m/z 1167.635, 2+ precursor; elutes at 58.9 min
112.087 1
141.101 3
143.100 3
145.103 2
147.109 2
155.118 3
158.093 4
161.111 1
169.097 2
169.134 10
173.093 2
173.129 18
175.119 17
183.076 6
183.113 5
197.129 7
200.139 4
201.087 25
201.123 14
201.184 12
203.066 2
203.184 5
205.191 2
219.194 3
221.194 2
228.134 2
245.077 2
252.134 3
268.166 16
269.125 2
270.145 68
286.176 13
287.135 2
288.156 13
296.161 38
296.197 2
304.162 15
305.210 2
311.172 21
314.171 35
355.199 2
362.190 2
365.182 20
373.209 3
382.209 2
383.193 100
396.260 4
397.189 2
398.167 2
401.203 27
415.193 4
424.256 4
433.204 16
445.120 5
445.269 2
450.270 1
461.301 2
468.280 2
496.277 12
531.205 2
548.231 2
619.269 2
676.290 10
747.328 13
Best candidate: (ac)-ASLSLAPVNIFK(itraq8)AGADEER
ID confidence: high, 99%
Molecular formula: C96[13C]7H168N27[15N]O33 | Bond coverage: 10 of 18 | Precursor neutral mass: 2333.255 Da
Assigned peaks:
  175.119 y1+
  304.162 y2+
  433.204 y3+
  548.231 y4+
  619.269 y5+
  676.290 y6+
  747.328 y7+
  201.087 b2+
  314.171 b3+
  401.203 b4+
  158.093 y1-NH3+
  287.135 y2-NH3+
  415.193 y3-H2O+
  531.205 y4-NH3+
  183.076 b2-H2O+
  296.161 b3-H2O+
  383.193 b4-H2O+
  496.277 b5-H2O+
  173.093 a2+
  286.176 a3+
  373.209 a4+
  141.101 internal AP-CO
  169.097 internal AP
  169.134 internal PV-CO
  173.129 internal SL-CO
  183.113 internal SL-H2O
  197.129 internal PV
  200.139 internal NI-CO
  201.123 internal SL
  228.134 internal NI
  245.077 internal DE
  268.166 internal APV
  270.145 internal SLS-H2O
  288.156 internal SLS
  311.172 internal PVN
  382.209 internal APVN
  424.256 internal PVNI
  112.087 immonium R-NH3
  305.210 whole tag

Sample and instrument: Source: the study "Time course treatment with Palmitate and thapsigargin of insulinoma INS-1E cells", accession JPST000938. Taxon: Rattus rattus. The sample: material: INS-1E insulinoma cells; strain: INS-1E. Protease: trypsin. Acquisition details: instrument LTQ Orbitrap Velos, fragmentation HCD.